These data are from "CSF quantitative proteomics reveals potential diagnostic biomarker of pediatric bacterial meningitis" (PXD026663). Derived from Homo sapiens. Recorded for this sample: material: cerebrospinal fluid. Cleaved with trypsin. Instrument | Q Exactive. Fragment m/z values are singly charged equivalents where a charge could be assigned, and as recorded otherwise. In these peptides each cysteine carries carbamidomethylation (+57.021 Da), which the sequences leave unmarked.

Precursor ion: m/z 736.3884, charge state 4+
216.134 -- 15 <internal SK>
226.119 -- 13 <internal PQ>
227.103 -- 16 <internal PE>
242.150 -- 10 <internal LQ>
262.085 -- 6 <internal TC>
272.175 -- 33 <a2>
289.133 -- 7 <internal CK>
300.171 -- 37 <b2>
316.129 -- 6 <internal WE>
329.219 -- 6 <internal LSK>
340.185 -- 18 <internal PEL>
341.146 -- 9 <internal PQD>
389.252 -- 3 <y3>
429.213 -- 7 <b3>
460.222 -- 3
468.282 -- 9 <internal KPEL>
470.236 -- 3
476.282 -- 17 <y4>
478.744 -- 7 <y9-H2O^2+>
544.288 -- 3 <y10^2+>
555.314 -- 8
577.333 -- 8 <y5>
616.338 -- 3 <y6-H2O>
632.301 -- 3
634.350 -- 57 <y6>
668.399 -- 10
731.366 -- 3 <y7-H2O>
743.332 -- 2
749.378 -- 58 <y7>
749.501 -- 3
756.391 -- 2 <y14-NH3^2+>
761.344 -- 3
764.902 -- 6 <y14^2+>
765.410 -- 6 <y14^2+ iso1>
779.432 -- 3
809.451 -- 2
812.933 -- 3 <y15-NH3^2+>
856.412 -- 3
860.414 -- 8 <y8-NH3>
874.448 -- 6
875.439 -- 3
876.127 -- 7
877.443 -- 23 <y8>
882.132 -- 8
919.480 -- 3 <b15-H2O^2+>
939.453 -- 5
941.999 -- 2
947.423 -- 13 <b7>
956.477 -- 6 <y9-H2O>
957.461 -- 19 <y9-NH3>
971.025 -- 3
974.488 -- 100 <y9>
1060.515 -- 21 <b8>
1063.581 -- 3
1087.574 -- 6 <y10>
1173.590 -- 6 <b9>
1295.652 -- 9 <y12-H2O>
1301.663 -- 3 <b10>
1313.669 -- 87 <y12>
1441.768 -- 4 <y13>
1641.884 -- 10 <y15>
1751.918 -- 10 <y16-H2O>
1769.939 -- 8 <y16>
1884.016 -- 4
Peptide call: IWETCKELLQLSKPELPQDGTSTLR - 0.99
Formula: C129H212N34O42S | Theoretical neutral mass: 2941.5219 Da | Precursor mass error: +0.9 ppm | Matched intensity: 90% | Backbone bonds with an ion: 17 of 24 | Protein match: Proenkephalin-A (PENK, P01210) | Species: Homo sapiens | Precursor neutral mass: 2941.524 Da